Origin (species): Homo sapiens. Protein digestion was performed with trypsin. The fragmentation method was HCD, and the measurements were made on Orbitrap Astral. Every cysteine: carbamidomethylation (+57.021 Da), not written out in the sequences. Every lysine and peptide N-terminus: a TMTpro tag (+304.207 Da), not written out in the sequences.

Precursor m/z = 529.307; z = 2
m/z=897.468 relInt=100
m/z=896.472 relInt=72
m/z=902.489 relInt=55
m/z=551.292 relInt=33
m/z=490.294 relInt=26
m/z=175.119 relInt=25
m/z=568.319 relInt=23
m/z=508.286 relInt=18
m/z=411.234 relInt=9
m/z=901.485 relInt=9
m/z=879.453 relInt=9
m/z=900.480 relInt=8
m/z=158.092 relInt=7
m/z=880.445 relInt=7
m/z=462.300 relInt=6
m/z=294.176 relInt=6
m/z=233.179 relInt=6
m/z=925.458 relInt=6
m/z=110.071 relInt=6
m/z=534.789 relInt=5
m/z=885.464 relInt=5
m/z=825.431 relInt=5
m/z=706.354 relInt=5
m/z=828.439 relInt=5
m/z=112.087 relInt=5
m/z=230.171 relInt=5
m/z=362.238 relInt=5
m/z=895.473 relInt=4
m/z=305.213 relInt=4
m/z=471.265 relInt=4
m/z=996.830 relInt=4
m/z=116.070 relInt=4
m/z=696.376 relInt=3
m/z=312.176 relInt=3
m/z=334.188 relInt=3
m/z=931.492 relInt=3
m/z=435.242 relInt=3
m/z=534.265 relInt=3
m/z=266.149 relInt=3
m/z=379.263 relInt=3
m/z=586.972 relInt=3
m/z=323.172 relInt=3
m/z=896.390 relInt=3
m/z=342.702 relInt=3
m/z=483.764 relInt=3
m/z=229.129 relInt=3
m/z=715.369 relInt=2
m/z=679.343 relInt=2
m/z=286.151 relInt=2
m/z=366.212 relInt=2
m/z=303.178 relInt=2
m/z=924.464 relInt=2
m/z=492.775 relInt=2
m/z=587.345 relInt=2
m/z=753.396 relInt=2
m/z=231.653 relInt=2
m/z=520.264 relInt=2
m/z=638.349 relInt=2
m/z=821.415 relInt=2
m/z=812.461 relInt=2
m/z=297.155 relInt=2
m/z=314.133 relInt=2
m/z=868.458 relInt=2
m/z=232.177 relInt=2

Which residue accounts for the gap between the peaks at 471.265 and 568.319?
gap=97.054; residue=proline (P); residue mass=97.053

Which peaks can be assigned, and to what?
mz,ion
175.119,y1 +R
303.178,y3 +GA
471.265,y5 +PA
568.319,y6 +P
696.376,y7 +Q
362.238,b1 +G
490.294,b2 +Q
587.345,b3 +P
812.461,b6 +PAG
158.092,y1-NH3
229.129,y2-NH3
286.151,y3-NH3
551.292,y6-NH3
679.343,y7-NH3
462.300,a2
266.149,int. PPA
297.155,int. PAGA
323.172,int. QPP
112.087,imm. R-NH3
305.213,intact tag

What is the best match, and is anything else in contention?
GQPPAGAR
Confidence: confident

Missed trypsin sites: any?
Missed cleavages: none.

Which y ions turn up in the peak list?
y1, y3, y5, y6 and y7.